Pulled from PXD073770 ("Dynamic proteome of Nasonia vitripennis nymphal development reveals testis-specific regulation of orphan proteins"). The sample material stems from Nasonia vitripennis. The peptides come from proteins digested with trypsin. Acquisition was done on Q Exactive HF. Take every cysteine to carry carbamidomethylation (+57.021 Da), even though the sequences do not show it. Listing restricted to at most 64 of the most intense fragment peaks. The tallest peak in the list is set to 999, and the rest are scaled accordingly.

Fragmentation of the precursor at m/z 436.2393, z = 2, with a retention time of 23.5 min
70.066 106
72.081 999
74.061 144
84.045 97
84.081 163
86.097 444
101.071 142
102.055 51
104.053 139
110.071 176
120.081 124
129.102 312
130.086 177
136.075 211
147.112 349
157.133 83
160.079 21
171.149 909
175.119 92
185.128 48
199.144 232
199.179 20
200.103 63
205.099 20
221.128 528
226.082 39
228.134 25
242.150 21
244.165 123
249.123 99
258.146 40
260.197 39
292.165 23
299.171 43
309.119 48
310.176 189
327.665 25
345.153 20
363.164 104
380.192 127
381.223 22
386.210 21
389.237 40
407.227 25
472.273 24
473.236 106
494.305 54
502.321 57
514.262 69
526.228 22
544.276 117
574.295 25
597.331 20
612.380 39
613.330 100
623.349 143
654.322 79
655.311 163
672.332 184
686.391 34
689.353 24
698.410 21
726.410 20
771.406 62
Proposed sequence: TFELHPK
Match confidence: good
Other contenders: VVQAYYK as its M+1 isotope (speculative)
More than one sequence is compatible with the scan.
Calculated mass: 870.4600 Da
Mass error: +4.7 ppm
Share of listed intensity explained: 41%
Bonds covered: 5 of 6
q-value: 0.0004
Stretches of unproven order: T1-F2
Annotated peaks for the first candidate: Imm-P at 70.066 | a1 at 74.061 | Imm-E-18 at 84.045 | Imm-K-17 at 84.081 | Imm-L/I at 86.097 | Imm-E at 102.055 | Imm-H at 110.071 | Imm-F at 120.081 | y1-18 at 129.102 | y1-17 at 130.086 | y1 at 147.112 | a2 at 221.128 | y2 at 244.165 | b2 at 249.123 | internal ELH at 380.192 | y3 at 381.223 | b4-18 at 473.236 | y4 at 494.305 | y5 at 623.349